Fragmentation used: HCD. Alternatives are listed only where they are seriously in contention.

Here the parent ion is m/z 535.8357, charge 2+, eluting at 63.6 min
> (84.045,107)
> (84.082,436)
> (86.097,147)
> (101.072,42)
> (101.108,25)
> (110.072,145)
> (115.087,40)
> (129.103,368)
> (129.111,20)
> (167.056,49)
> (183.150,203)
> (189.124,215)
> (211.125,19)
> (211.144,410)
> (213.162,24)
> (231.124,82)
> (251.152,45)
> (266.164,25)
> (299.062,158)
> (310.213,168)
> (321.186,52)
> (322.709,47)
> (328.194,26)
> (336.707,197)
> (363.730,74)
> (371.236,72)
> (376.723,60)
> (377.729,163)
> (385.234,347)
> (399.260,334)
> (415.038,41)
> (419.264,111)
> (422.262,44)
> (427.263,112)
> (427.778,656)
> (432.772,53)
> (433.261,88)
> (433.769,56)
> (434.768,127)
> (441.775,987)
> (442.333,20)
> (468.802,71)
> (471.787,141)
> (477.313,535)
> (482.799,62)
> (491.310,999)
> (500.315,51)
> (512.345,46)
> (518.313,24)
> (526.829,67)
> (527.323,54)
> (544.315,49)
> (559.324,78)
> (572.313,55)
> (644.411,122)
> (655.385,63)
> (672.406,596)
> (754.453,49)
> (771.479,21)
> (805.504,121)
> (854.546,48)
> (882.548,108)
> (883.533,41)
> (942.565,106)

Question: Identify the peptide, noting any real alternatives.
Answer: KHRHLPLVA (99%)

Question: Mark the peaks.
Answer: 189.124 (y2); 399.260 (y4); 512.345 (y5); 805.504 (y7); 942.565 (y8); 471.787 (y8++); 266.164 (b2); 422.262 (b3); 559.324 (b4); 672.406 (b5); 336.707 (b5++); 385.234 (b6++); 882.548 (b7); 441.775 (b7++); 491.310 (b8++); 655.385 (b5-NH3); 328.194 (b5-NH3++); 376.723 (b6-NH3++); 432.772 (b7-H2O++); 433.261 (b7-NH3++); 482.799 (b8-NH3++); 101.108 (a1); 644.411 (a5); 854.546 (a7); 526.829 (precursor-H2O++); 527.323 (precursor-NH3++); 183.150 (internal LP-CO); 211.144 (internal LP); 213.162 (internal LV); 251.152 (internal HL); 310.213 (internal PLV); 544.315 (internal HRHL); 84.082 (immonium K-NH3); 86.097 (immonium L/I); 110.072 (immonium H)

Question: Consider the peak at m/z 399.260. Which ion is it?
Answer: m/z: 399.260 | Ion: y4 | Description: the last 4 residues (PLVA), charge 1+

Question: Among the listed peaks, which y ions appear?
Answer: y2, y4, y5, y7 and y8.

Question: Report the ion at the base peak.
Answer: The peak at m/z 491.310 is the ion b8++, which here means the first 8 residues (KHRHLPLV), charge 2+.